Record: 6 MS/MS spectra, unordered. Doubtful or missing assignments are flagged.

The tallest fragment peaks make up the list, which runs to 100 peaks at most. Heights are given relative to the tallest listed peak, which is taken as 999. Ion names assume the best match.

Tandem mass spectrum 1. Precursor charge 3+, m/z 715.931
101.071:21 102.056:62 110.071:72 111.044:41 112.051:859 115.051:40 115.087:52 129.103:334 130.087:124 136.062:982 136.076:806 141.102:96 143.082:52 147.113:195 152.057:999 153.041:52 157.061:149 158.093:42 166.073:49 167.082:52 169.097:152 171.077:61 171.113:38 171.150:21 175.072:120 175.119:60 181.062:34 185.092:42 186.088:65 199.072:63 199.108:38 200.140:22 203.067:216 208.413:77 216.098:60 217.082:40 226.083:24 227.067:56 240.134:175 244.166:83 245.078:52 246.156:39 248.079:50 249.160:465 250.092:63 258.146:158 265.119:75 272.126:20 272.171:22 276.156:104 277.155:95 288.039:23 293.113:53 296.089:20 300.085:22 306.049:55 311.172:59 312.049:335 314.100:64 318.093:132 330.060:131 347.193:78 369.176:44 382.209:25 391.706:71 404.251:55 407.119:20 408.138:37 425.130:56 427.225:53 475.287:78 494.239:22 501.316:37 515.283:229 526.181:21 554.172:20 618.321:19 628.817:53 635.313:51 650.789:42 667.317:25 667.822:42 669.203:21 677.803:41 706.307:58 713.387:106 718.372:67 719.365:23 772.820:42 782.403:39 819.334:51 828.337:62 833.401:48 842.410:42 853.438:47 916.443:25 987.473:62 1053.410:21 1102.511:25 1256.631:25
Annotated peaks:
m/z 147.113: y_1 +K
m/z 276.156: y_2 +E
m/z 404.251: y_3 +K
m/z 475.287: y_4 +A
m/z 718.372: y_6 +NE
m/z 833.401: y_7 +D
m/z 277.155: b_2 +LY
m/z 129.103: y_1-H2O
m/z 130.087: y_1-NH3
m/z 258.146: y_2-H2O
m/z 916.443: y_8-H3PO4
m/z 987.473: y_9-H3PO4
m/z 494.239: y_9-H3PO4(2+)
m/z 1102.511: y_10-H3PO4
m/z 249.160: a_2
m/z 408.138: internal-YED
m/z 102.056: imm E
m/z 136.076: imm Y
Likeliest peptide: LYEDES(ph)EDAT(ph)DNEAKEK (strong, 95%)
Elemental formula: C81H126N20O44P2 | Bonds covered: 7 of 16 | Neutral mass: 2144.771 Da

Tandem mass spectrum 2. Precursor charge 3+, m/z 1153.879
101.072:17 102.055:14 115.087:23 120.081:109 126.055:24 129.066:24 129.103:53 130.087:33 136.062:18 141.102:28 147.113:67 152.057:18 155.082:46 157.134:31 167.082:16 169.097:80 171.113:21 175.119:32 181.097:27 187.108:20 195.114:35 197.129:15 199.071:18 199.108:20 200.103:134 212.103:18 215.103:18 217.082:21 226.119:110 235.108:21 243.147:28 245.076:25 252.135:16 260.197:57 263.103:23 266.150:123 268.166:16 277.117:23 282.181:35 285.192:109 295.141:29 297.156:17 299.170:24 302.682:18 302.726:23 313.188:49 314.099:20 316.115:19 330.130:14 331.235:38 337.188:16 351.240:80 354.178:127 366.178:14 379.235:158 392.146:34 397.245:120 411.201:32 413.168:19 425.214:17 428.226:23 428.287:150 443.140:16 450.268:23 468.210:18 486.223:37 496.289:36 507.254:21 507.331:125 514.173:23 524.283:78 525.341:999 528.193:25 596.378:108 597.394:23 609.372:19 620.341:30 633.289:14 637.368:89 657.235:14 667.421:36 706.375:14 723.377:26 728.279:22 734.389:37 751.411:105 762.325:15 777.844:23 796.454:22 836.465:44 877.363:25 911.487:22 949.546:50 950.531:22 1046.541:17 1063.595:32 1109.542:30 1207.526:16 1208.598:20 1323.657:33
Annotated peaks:
m/z 147.113: y_1 +K
m/z 260.197: y_2 +I
m/z 331.235: y_3 +A
m/z 428.287: y_4 +P
m/z 525.341: y_5 +P
m/z 596.378: y_6 +A
m/z 667.421: y_7 +A
m/z 796.454: y_8 +E
m/z 911.487: y_9 +D
m/z 1207.526: y_11 +S(ph)E
m/z 129.066: b_2 +AG
m/z 200.103: b_3 +A
m/z 313.188: b_4 +I
m/z 723.377: b_8
m/z 836.465: b_9 +L
m/z 949.546: b_10 +I
m/z 1063.595: b_11 +N
m/z 129.103: y_1-H2O
m/z 130.087: y_1-NH3
m/z 1109.542: y_11-H3PO4
m/z 1323.657: y_13-H3PO4
m/z 101.072: a_2
m/z 285.192: a_4
m/z 141.102: internal-AP-CO
m/z 169.097: internal-AP
m/z 171.113: internal-GL
m/z 181.097: internal-PT-H2O
m/z 187.108: internal-DV-CO
m/z 195.114: internal-PP
m/z 199.071: internal-TD-H2O
m/z 199.108: internal-PT
m/z 212.103: internal-NP
m/z 215.103: internal-DV
m/z 217.082: internal-TD
m/z 226.119: internal-PQ
m/z 235.108: internal-DF-CO
m/z 245.076: internal-ED
m/z 263.103: internal-DF
m/z 266.150: internal-APP
m/z 277.117: internal-FE
m/z 282.181: internal-AIP
m/z 299.170: internal-QGL
m/z 316.115: internal-DEA
m/z 330.130: internal-DVD
m/z 337.188: internal-AAPP
m/z 354.178: internal-PQQ
m/z 379.235: internal-PPAI
m/z 392.146: internal-DFE
m/z 411.201: internal-PQQG
m/z 486.223: internal-PTATD
m/z 524.283: internal-PQQGL
m/z 633.289: internal-PTATDF
m/z 637.368: internal-PQQGLI
m/z 102.055: imm E
m/z 120.081: imm F
Likeliest peptide: AGAIPQQGLINPTATDFEDVDVS(ph)EDEAAPPAIK (very strong, 98%)
Elemental formula: C147H232N37O57P | Bonds covered: 17 of 32 | Neutral mass: 3458.615 Da

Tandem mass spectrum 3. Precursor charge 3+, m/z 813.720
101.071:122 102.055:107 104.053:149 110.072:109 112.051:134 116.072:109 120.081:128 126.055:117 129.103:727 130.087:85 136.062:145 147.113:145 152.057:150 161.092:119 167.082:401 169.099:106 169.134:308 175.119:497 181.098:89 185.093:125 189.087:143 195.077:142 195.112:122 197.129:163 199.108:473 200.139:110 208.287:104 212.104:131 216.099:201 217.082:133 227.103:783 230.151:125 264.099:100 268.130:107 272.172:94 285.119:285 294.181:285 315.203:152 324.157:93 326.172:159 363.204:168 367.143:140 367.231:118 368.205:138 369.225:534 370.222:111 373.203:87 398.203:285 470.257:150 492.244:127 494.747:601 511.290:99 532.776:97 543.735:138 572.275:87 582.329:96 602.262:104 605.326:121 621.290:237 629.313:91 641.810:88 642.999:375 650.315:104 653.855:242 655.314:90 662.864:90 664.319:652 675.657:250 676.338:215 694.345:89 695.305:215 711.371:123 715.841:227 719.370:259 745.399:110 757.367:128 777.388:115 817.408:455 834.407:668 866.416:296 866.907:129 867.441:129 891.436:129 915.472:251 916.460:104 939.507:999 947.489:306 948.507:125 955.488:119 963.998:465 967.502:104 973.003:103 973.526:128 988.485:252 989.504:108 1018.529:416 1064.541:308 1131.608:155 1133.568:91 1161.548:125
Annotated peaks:
m/z 175.119: y_1 +R
m/z 745.399: y_7
m/z 373.203: y_7(2+)
m/z 939.507: y_9 +PP
m/z 470.257: y_9(2+)
m/z 189.087: b_2 +TS
m/z 653.855: y_12-H3PO4(2+)
m/z 711.371: y_13-H3PO4(2+)
m/z 817.408: y_15-H3PO4(2+)
m/z 915.472: y_17-H3PO4(2+)
m/z 963.998: y_18-H3PO4(2+)
m/z 268.130: b_3-H2O
m/z 161.092: a_2
m/z 101.071: imm Q
m/z 102.055: imm E
m/z 120.081: imm F
Likeliest peptide: TSPEPPVPDDQRT(ph)PPPPTFAGR (strong, 90%)
Elemental formula: C104H160N29O37P | Bonds covered: 4 of 21 | Neutral mass: 2438.138 Da

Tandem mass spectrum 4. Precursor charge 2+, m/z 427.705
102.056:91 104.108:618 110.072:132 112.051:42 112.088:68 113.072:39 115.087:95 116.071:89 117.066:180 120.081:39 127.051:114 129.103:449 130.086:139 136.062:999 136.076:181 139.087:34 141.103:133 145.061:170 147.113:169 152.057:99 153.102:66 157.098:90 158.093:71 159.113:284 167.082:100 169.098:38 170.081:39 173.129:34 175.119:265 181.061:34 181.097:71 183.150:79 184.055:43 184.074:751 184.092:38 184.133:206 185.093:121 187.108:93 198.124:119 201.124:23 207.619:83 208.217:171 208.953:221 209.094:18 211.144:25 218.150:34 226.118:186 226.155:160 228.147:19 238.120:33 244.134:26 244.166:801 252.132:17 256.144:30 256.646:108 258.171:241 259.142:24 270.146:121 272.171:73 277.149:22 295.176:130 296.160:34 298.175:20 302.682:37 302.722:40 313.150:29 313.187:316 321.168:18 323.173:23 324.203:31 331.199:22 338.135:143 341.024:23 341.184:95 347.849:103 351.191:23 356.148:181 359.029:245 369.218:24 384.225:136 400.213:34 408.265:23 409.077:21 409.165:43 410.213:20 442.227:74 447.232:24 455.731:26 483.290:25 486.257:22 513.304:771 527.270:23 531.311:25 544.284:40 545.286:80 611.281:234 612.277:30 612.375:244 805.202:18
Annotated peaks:
m/z 147.113: y_1 +K
m/z 244.166: y_2 +P
m/z 611.281: y_5 +SLS(ph)
m/z 145.061: b_2 +GS
m/z 129.103: y_1-H2O
m/z 130.086: y_1-NH3
m/z 226.155: y_2-H2O
m/z 313.187: y_3-H3PO4
m/z 513.304: y_5-H3PO4
m/z 612.375: y_6-H3PO4
m/z 127.051: b_2-H2O
m/z 226.118: b_3-H2O
m/z 313.150: b_4-H2O
m/z 117.066: a_2
Likeliest peptide: GSVSLS(ph)PK (moderate, 80%); GSVS(ph)LSPK (very weak, 15%)
These differ only in where the modification sits.
Neutral mass: 853.395 Da

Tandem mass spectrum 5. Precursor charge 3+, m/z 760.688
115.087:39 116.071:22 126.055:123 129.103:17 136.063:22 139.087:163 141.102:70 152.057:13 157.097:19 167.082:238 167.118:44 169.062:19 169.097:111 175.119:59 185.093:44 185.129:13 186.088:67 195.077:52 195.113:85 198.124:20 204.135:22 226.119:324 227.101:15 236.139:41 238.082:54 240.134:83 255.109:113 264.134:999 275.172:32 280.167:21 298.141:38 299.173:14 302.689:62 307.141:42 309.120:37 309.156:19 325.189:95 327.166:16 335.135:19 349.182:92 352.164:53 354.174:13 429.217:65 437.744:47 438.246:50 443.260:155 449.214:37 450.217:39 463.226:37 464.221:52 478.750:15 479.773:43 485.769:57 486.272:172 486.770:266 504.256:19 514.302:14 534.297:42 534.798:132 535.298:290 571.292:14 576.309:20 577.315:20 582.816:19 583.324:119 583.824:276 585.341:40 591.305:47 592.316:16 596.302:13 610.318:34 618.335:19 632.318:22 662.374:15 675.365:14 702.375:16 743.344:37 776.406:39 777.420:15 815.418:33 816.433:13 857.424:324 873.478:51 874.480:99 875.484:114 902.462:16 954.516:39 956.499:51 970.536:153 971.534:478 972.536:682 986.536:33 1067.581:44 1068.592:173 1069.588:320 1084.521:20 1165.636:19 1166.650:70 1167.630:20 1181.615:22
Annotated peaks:
m/z 204.135: y_2 +GK
m/z 275.172: y_3 +A
m/z 443.260: y_5 +PA
m/z 514.302: y_6 +A
m/z 585.341: y_7 +A
m/z 815.418: y_9 +TE
m/z 902.462: y_10 +S
m/z 571.292: y_13(2+) +PAA
m/z 185.129: b_2 +IA
m/z 299.173: b_3 +N
m/z 596.302: b_6 +PEA
m/z 129.103: y_1-H2O
m/z 349.182: y_8-NH3(2+)
m/z 167.118: b_2-H2O
Likeliest peptide: IANPEAY(ph)ASAAPAASTEAAPAAGK (weak, 50%); IANPEAYAS(ph)AAPAASTEAAPAAGK (very weak, 35%); IANPEAYASAAPAAS(ph)TEAAPAAGK (very weak, 5%)
These differ only in where the modification sits.
Neutral mass: 2279.042 Da

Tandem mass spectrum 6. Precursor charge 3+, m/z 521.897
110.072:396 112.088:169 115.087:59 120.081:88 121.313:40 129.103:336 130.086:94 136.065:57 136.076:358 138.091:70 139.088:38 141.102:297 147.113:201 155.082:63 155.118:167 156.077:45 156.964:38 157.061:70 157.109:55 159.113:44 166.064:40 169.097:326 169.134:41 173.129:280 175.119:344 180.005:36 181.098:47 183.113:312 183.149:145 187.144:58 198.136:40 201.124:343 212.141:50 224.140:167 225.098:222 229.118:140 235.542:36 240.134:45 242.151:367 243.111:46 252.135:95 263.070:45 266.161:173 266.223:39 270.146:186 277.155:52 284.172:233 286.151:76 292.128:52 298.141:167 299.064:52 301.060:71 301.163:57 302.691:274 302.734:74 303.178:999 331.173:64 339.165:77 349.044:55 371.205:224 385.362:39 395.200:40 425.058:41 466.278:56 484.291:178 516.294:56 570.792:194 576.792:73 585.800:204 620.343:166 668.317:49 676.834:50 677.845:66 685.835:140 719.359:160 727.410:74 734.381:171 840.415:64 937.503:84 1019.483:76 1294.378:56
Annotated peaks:
m/z 147.113: y_1 +K
m/z 284.172: y_2 +H
m/z 371.205: y_3 +S
m/z 484.291: y_4 +L
m/z 734.381: y_6 +SY
m/z 201.124: b_2 +IS
m/z 129.103: y_1-H2O
m/z 130.086: y_1-NH3
m/z 266.161: y_2-H2O
m/z 466.278: y_4-H2O
m/z 1019.483: y_9-CH4SO
m/z 183.113: b_2-H2O
m/z 270.146: b_3-H3PO4
m/z 173.129: a_2
m/z 110.072: imm H
m/z 136.076: imm Y
Likeliest peptide: ISS(ph)ISDM(ox)SYLSHK (weak, 45%); ISSIS(ph)DM(ox)SYLSHK (very weak, 35%); IS(ph)SISDM(ox)SYLSHK (very weak, 15%)
These differ only in where the modification sits.
Neutral mass: 1562.669 Da

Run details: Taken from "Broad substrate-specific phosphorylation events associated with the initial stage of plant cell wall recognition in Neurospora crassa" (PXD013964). Taxonomy: Neurospora crassa. Enzymatic digestion was performed using trypsin. Data were collected on Q Exactive.